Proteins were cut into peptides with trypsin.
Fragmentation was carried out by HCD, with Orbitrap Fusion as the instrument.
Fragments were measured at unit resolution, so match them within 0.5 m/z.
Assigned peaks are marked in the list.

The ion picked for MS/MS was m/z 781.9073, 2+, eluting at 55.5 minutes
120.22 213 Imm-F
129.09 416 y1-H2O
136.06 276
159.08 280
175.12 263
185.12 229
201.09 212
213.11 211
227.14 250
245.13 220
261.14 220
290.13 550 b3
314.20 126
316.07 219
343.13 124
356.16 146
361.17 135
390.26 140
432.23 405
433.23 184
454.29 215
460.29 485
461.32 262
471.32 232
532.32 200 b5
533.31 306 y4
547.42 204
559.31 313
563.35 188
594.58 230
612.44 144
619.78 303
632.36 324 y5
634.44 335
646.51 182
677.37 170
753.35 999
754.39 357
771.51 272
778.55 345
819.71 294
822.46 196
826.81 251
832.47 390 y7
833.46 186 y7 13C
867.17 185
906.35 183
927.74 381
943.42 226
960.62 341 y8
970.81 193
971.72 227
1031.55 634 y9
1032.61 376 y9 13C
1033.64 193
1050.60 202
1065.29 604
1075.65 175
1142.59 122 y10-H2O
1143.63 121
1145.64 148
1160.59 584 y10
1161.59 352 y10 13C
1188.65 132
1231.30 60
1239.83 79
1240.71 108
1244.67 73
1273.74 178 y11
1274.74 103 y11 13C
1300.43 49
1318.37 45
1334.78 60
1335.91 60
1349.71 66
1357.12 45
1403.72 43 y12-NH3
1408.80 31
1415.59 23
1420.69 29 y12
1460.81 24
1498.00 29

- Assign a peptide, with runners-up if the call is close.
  {"AAFLEAQSLVQEEK": "99%"}

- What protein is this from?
  Coiled-coil domain containing 191 (Ccdc191, J3QQ27), residues 193 to 206.

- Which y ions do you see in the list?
  y4, y5, y7, y8, y9, y10, y11 and y12.

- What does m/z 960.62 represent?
  m/z 960.62 is y8: the last 8 residues (QSLVQEEK), charge 1+.

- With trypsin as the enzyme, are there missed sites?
  None were missed.